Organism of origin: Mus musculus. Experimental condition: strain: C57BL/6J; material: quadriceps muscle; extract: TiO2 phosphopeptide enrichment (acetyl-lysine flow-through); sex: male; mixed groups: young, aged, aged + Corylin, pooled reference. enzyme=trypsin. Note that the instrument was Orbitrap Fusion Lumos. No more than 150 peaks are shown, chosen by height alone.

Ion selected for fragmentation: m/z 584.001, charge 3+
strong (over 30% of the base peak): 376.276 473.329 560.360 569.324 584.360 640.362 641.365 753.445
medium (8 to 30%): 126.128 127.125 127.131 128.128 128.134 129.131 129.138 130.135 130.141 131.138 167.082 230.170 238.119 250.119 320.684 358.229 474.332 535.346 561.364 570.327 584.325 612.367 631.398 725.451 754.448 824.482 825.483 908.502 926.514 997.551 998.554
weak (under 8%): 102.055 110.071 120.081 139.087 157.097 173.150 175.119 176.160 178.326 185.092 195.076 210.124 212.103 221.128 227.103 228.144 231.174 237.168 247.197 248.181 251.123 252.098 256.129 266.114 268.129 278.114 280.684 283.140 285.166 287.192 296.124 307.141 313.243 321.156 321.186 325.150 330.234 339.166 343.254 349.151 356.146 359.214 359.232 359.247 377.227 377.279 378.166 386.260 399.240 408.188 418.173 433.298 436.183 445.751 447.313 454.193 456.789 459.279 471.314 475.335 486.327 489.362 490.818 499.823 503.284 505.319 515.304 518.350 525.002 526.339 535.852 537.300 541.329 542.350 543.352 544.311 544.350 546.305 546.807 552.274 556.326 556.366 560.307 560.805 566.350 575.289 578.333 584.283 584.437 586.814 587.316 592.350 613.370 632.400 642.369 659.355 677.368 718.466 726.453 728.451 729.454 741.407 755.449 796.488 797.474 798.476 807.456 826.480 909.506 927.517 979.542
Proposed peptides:
1. [TMT6plex]-GAPNALAES[Dehydrated]PASPK[TMT6plex] | 0.90
Modifications: a TMT 6/10/11-plex tag on the N-terminus, dehydration on S9 and a TMT 6/10/11-plex tag on K14; Monoisotopic mass: 1748.9827 Da; Share of listed intensity explained: 72%; Bonds covered: 12 of 13; Species: Mus musculus; Observed mass: 1748.981 Da; Stretches of unproven order: P3-N4
Peak annotations: 376.276 y1 | 473.329 y2 | 237.168 y2++ | 560.360 y3 | 280.684 y3++ | 631.398 y4 | 728.451 y5 | 797.474 y6 | 399.240 y6++ | 926.514 y7 | 997.551 y8 | 287.192 b1 | 358.229 b2 | 569.324 b4 | 640.362 b5 | 753.445 b6 | 824.482 b7 | 359.247 y1-NH3 | 542.350 y3-H2O | 908.502 y7-H2O | 979.542 y8-H2O | 807.456 b7-NH3 | 330.234 a2 | 541.329 a4 | 612.367 a5 | 725.451 a6 | 796.488 a7 | 139.087 internal-S[Dehydrated]P-CO | 157.097 internal-SP-CO | 167.082 internal-S[Dehydrated]P | 185.092 internal-SP | 212.103 internal-PN | 238.119 internal-S[Dehydrated]PA | 256.129 internal-PAS | 278.114 internal-ES[Dehydrated]P-H2O | 283.140 internal-APN | 296.124 internal-ES[Dehydrated]P | 325.150 internal-S[Dehydrated]PAS | 102.055 imm E | 230.170 intact tag | 126.128 reporter | 127.125 reporter | 127.131 reporter | 128.128 reporter | 128.134 reporter | 129.131 reporter | 129.138 reporter | 130.135 reporter | 130.141 reporter | 131.138 reporter | 231.174 intact tag M+1 | 359.232 b2 M+1 | 377.279 y1 M+1 | 474.332 y2 M+1 | 475.335 y2 M+2 | 543.352 y3-H2O M+1 | 561.364 y3 M+1 | 570.327 b4 M+1 | 613.370 a5 M+1 | 632.400 y4 M+1 | 641.365 b5 M+1 | 642.369 b5 M+2 | 726.453 a6 M+1 | 729.454 y5 M+1 | 754.448 b6 M+1 | 755.449 b6 M+2 | 798.476 y6 M+1 | 825.483 b7 M+1 | 826.480 b7 M+2 | 909.506 y7-H2O M+1 | 927.517 y7 M+1 | 998.554 y8 M+1